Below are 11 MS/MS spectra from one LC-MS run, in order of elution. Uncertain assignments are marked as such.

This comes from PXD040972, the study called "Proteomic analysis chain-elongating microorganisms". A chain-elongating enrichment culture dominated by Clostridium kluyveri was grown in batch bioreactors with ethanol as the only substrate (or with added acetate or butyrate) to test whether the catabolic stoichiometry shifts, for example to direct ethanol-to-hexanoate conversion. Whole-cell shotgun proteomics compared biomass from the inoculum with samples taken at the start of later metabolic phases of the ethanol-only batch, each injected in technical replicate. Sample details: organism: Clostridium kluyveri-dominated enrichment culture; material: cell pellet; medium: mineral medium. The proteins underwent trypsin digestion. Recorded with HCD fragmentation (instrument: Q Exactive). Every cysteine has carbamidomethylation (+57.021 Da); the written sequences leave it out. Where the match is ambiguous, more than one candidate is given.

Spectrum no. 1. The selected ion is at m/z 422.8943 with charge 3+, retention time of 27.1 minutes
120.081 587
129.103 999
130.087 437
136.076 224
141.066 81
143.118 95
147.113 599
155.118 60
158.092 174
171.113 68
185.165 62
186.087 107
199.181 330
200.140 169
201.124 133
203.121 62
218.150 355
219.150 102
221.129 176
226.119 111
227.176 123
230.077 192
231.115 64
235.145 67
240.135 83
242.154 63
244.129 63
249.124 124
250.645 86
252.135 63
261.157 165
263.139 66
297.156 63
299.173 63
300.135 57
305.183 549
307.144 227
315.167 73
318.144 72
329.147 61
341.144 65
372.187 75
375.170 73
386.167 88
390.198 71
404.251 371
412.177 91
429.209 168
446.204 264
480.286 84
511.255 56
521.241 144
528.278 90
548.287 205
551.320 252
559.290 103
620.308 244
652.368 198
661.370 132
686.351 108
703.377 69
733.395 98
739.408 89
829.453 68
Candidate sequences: {"AKN[Deamidated]NVSTFVSAK": 0.85, "AKNN[Deamidated]VSTFVSAK": 0.05}
The site of the modification is ambiguous.
Modifications: deamidation on N3 | Monoisotopic mass: 1265.6616 Da | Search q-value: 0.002
Fragment ions, taking the likeliest candidate:
120.081 587 F immonium
129.103 999 y1-H2O
130.087 437 y1-NH3
136.076 224 n/a
141.066 81 n/a
143.118 95 n/a
147.113 599 y1
155.118 60 n/a
158.092 174 n/a
171.113 68 n/a
185.165 62 n/a
186.087 107 n/a
199.181 330 n/a
200.140 169 b2
201.124 133 y2-NH3
203.121 62 n/a
218.150 355 y2
219.150 102 n/a
221.129 176 int. TF-CO
226.119 111 n/a
227.176 123 n/a
230.077 192 int. N[Deamidated]N
231.115 64 int. TF-H2O
235.145 67 n/a
240.135 83 n/a
242.154 63 n/a
244.129 63 int. KN[Deamidated]
249.124 124 int. TF
250.645 86 n/a
252.135 63 n/a
261.157 165 n/a
263.139 66 n/a
297.156 63 b3-H2O
299.173 63 n/a
300.135 57 n/a
305.183 549 y3
307.144 227 n/a
315.167 73 b3
318.144 72 n/a
329.147 61 int. N[Deamidated]NV
341.144 65 n/a
372.187 75 n/a
375.170 73 n/a
386.167 88 n/a
390.198 71 n/a
404.251 371 y4
412.177 91 n/a
429.209 168 b4
446.204 264 n/a
480.286 84 n/a
511.255 56 b5-NH3
521.241 144 n/a
528.278 90 b5
548.287 205 n/a
551.320 252 y5
559.290 103 n/a
620.308 244 n/a
652.368 198 y6
661.370 132 n/a
686.351 108 n/a
703.377 69 n/a
733.395 98 n/a
739.408 89 n/a
829.453 68 n/a

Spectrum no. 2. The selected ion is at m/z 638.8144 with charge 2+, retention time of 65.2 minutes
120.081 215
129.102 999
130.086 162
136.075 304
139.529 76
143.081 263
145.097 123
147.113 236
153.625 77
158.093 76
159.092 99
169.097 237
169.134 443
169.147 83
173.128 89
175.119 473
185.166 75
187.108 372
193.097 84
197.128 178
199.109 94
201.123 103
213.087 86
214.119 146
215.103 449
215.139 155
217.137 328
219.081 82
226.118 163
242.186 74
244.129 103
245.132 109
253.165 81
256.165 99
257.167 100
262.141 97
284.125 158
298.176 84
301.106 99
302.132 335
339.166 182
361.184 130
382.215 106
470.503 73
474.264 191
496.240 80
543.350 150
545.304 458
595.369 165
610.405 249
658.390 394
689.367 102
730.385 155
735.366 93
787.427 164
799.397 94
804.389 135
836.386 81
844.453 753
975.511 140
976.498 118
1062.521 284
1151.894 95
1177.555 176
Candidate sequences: {"VDSMGEIALADR": 0.75}
Fragment ions:
120.081 215 n/a
129.102 999 n/a
130.086 162 n/a
136.075 304 n/a
139.529 76 n/a
143.081 263 n/a
145.097 123 n/a
147.113 236 n/a
153.625 77 n/a
158.093 76 y1-NH3
159.092 99 n/a
169.097 237 n/a
169.134 443 n/a
169.147 83 n/a
173.128 89 n/a
175.119 473 y1
185.166 75 n/a
187.108 372 a2
193.097 84 n/a
197.128 178 n/a
199.109 94 n/a
201.123 103 n/a
213.087 86 n/a
214.119 146 n/a
215.103 449 b2
215.139 155 n/a
217.137 328 n/a
219.081 82 n/a
226.118 163 n/a
242.186 74 n/a
244.129 103 n/a
245.132 109 n/a
253.165 81 n/a
256.165 99 int. ALA
257.167 100 n/a
262.141 97 n/a
284.125 158 b3-H2O
298.176 84 n/a
301.106 99 n/a
302.132 335 b3
339.166 182 n/a
361.184 130 y3
382.215 106 n/a
470.503 73 n/a
474.264 191 y4
496.240 80 n/a
543.350 150 n/a
545.304 458 y5
595.369 165 n/a
610.405 249 n/a
658.390 394 y6
689.367 102 n/a
730.385 155 n/a
735.366 93 n/a
787.427 164 y7
799.397 94 n/a
804.389 135 n/a
836.386 81 n/a
844.453 753 y8
975.511 140 n/a
976.498 118 n/a
1062.521 284 y10
1151.894 95 n/a
1177.555 176 y11

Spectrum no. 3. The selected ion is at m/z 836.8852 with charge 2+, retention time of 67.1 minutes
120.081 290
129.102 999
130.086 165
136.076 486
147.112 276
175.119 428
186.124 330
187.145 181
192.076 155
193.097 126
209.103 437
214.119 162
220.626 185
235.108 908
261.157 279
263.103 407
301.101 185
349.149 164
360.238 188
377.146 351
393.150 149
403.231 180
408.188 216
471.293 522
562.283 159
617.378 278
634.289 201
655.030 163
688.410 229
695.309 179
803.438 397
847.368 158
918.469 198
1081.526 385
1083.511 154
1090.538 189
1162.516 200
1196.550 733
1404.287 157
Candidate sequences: {"DFNVDYDDAGSIGKR as its M+1 isotope": 0.99}
Modifications: none | Monoisotopic mass: 1670.7536 Da | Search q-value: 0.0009
Fragment ions:
120.081 290 F immonium
129.102 999 n/a
130.086 165 n/a
136.076 486 Y immonium
147.112 276 n/a
175.119 428 y1
186.124 330 int. GK
187.145 181 n/a
192.076 155 n/a
193.097 126 n/a
209.103 437 n/a
214.119 162 int. NV
220.626 185 n/a
235.108 908 a2
261.157 279 n/a
263.103 407 b2
301.101 185 n/a
349.149 164 a3
360.238 188 y3
377.146 351 b3
393.150 149 n/a
403.231 180 n/a
408.188 216 n/a
471.293 522 n/a
562.283 159 n/a
617.378 278 y6
634.289 201 n/a
655.030 163 n/a
688.410 229 y7
695.309 179 n/a
803.438 397 y8
847.368 158 n/a
918.469 198 y9
1081.526 385 y10
1083.511 154 n/a
1090.538 189 n/a
1162.516 200 n/a
1196.550 733 y11
1404.287 157 n/a

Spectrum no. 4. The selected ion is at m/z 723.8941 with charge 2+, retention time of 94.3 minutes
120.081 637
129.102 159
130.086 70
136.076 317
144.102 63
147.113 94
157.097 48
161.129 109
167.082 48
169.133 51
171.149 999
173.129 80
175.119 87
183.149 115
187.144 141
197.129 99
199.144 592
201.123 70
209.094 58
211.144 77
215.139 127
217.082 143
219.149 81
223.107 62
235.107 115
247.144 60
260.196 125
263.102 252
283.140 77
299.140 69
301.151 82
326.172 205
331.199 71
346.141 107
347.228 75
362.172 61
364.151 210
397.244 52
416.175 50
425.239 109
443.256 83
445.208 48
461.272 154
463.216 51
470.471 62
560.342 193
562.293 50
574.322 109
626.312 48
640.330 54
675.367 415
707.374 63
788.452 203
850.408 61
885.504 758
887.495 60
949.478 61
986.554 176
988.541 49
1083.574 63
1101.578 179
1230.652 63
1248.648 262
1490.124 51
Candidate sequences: unknown

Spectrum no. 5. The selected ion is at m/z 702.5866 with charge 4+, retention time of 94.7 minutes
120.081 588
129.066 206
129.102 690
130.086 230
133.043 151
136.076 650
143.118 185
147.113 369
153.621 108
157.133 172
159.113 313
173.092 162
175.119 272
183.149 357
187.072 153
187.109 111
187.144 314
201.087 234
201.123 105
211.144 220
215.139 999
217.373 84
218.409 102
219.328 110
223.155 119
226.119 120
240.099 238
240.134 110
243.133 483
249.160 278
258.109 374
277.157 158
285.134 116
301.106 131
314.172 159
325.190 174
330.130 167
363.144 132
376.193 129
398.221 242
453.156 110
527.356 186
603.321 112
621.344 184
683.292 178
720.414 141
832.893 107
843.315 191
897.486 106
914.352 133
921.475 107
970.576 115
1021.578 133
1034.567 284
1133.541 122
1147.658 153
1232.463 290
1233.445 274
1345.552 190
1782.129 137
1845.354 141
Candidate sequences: {"IEAEIFHIGNKPIIGCTACN[Deamidated]NCFK": 0.50, "IEAEIFHIGNKPIIGCTACNN[Deamidated]CFK": 0.40}
The site of the modification is ambiguous.
Fragment ions, taking the likeliest candidate:
120.081 588 F immonium
129.066 206 n/a
129.102 690 y1-H2O
130.086 230 y1-NH3
133.043 151 C(cam) immonium
136.076 650 n/a
143.118 185 n/a
147.113 369 y1
153.621 108 n/a
157.133 172 n/a
159.113 313 n/a
173.092 162 n/a
175.119 272 n/a
183.149 357 n/a
187.072 153 n/a
187.109 111 n/a
187.144 314 n/a
201.087 234 n/a
201.123 105 n/a
211.144 220 n/a
215.139 999 a2
217.373 84 n/a
218.409 102 n/a
219.328 110 n/a
223.155 119 n/a
226.119 120 n/a
240.099 238 n/a
240.134 110 n/a
243.133 483 b2
249.160 278 n/a
258.109 374 n/a
277.157 158 y2-NH3
285.134 116 n/a
301.106 131 n/a
314.172 159 b3
325.190 174 n/a
330.130 167 int. EAE
363.144 132 n/a
376.193 129 n/a
398.221 242 int. IFH
453.156 110 n/a
527.356 186 n/a
603.321 112 n/a
621.344 184 n/a
683.292 178 y5
720.414 141 n/a
832.893 107 n/a
843.315 191 y6
897.486 106 n/a
914.352 133 y7
921.475 107 n/a
970.576 115 n/a
1021.578 133 n/a
1034.567 284 n/a
1133.541 122 n/a
1147.658 153 n/a
1232.463 290 y10
1233.445 274 n/a
1345.552 190 y11
1782.129 137 n/a
1845.354 141 n/a

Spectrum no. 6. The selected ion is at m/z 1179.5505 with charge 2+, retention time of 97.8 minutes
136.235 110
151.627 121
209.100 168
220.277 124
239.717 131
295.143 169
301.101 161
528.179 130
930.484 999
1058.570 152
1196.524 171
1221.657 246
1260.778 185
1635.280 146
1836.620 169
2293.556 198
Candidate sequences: {"FFYAGDCFQYKPGAAIVSCR as its M+1 isotope": 0.60}
Fragment ions:
136.235 110 n/a
151.627 121 n/a
209.100 168 n/a
220.277 124 n/a
239.717 131 n/a
295.143 169 b2
301.101 161 n/a
528.179 130 n/a
930.484 999 y9
1058.570 152 y10
1196.524 171 n/a
1221.657 246 y11
1260.778 185 n/a
1635.280 146 n/a
1836.620 169 n/a
2293.556 198 n/a

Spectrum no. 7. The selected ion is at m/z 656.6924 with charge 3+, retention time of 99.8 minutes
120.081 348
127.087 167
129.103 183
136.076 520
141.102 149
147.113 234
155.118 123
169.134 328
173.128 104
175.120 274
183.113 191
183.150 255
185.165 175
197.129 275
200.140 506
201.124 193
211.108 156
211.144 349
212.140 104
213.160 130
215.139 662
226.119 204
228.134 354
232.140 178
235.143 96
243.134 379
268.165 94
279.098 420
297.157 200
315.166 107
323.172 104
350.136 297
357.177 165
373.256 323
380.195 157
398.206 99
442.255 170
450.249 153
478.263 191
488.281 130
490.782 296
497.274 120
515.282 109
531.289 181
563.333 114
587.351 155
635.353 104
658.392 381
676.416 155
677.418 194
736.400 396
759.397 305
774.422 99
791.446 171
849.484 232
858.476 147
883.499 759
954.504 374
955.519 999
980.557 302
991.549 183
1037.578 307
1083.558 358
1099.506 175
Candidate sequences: unidentified

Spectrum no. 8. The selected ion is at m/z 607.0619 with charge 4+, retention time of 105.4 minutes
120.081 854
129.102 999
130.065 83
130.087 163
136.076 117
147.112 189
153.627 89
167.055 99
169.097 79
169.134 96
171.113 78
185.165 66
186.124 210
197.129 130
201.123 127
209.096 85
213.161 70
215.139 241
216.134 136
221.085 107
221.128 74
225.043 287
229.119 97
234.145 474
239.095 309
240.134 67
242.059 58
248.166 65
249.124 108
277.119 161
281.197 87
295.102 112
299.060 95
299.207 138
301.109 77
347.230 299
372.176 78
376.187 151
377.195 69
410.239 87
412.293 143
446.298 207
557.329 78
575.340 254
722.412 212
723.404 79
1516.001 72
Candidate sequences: {"IGKLEELEKMEEDGTFEVLSK as its M+1 isotope": 0.90}
Modifications: none | Monoisotopic mass: 2423.2142 Da | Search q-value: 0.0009
Fragment ions:
120.081 854 F immonium
129.102 999 y1-H2O
130.065 83 n/a
130.087 163 y1-NH3
136.076 117 n/a
147.112 189 y1
153.627 89 n/a
167.055 99 n/a
169.097 79 n/a
169.134 96 n/a
171.113 78 b2
185.165 66 int. VL-CO
186.124 210 int. GK
197.129 130 n/a
201.123 127 int. LS
209.096 85 n/a
213.161 70 int. VL
215.139 241 y4-NH3^2
216.134 136 y2-H2O
221.085 107 n/a
221.128 74 int. TF-CO
225.043 287 n/a
229.119 97 int. EV
234.145 474 y2
239.095 309 n/a
240.134 67 n/a
242.059 58 n/a
248.166 65 n/a
249.124 108 int. TF
277.119 161 int. FE
281.197 87 b3-H2O
295.102 112 n/a
299.060 95 n/a
299.207 138 b3
301.109 77 n/a
347.230 299 y3
372.176 78 int. LEE
376.187 151 int. FEV
377.195 69 n/a
410.239 87 n/a
412.293 143 b4
446.298 207 y4
557.329 78 y5-H2O
575.340 254 y5
722.412 212 y6
723.404 79 n/a
1516.001 72 n/a

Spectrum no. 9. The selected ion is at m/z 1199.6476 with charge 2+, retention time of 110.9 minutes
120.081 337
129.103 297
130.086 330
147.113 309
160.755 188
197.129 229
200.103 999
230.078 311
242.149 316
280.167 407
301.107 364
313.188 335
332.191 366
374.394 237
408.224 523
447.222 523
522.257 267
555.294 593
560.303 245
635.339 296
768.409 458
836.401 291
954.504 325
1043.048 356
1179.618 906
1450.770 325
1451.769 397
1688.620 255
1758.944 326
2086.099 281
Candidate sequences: {"AQIPVMGHIGLTPQSVNVFGGFK as its M+1 isotope": 0.90}
Modifications: none | Monoisotopic mass: 2396.2675 Da | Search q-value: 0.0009
Fragment ions:
120.081 337 F immonium
129.103 297 y1-H2O
130.086 330 y1-NH3
147.113 309 y1
160.755 188 n/a
197.129 229 int. PV
200.103 999 b2
230.078 311 n/a
242.149 316 int. QI
280.167 407 n/a
301.107 364 n/a
313.188 335 b3
332.191 366 n/a
374.394 237 n/a
408.224 523 y4
447.222 523 n/a
522.257 267 n/a
555.294 593 y5
560.303 245 n/a
635.339 296 int. PVMGHI
768.409 458 y7
836.401 291 n/a
954.504 325 y9
1043.048 356 y20^2
1179.618 906 y11
1450.770 325 y14
1451.769 397 y14 M+1
1688.620 255 n/a
1758.944 326 n/a
2086.099 281 b21-H2O

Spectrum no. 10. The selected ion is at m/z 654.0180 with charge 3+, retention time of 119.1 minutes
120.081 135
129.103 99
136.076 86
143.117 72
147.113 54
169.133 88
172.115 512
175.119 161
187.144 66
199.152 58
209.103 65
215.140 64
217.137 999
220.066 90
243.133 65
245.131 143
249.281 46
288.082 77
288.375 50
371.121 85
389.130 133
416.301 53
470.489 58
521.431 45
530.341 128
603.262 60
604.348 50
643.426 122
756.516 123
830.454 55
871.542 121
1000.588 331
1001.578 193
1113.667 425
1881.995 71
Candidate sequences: {"MITN[Deamidated]GDTILEDLINLKR": 0.90}
Modifications: deamidation on N4 | Monoisotopic mass: 1959.0347 Da
Fragment ions:
120.081 135 n/a
129.103 99 n/a
136.076 86 n/a
143.117 72 n/a
147.113 54 n/a
169.133 88 n/a
172.115 512 n/a
175.119 161 y1
187.144 66 int. IT-CO
199.152 58 n/a
209.103 65 n/a
215.140 64 int. IT
217.137 999 a2
220.066 90 n/a
243.133 65 int. LE
245.131 143 b2
249.281 46 n/a
288.082 77 int. N[Deamidated]GD
288.375 50 n/a
371.121 85 n/a
389.130 133 int. TN[Deamidated]GD
416.301 53 y3
470.489 58 n/a
521.431 45 n/a
530.341 128 y4
603.262 60 n/a
604.348 50 n/a
643.426 122 y5
756.516 123 y6
830.454 55 n/a
871.542 121 y7
1000.588 331 y8
1001.578 193 n/a
1113.667 425 y9
1881.995 71 n/a

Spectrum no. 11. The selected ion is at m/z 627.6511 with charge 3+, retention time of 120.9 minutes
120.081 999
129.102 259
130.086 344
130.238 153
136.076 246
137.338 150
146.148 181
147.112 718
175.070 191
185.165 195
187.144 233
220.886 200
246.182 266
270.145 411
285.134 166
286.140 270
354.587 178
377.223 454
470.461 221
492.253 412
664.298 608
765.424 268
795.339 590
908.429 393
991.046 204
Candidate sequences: {"SSIVDGLSTLIMGDN[Deamidated]MVK": 0.90}
Modifications: deamidation on N15 | Monoisotopic mass: 1879.9271 Da | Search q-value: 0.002
Fragment ions:
120.081 999 n/a
129.102 259 y1-H2O
130.086 344 y1-NH3
130.238 153 n/a
136.076 246 n/a
137.338 150 n/a
146.148 181 n/a
147.112 718 y1
175.070 191 b2
185.165 195 n/a
187.144 233 n/a
220.886 200 n/a
246.182 266 y2
270.145 411 b3-H2O
285.134 166 n/a
286.140 270 int. DGL
354.587 178 n/a
377.223 454 y3
470.461 221 n/a
492.253 412 y4
664.298 608 y6
765.424 268 n/a
795.339 590 y7
908.429 393 y8
991.046 204 n/a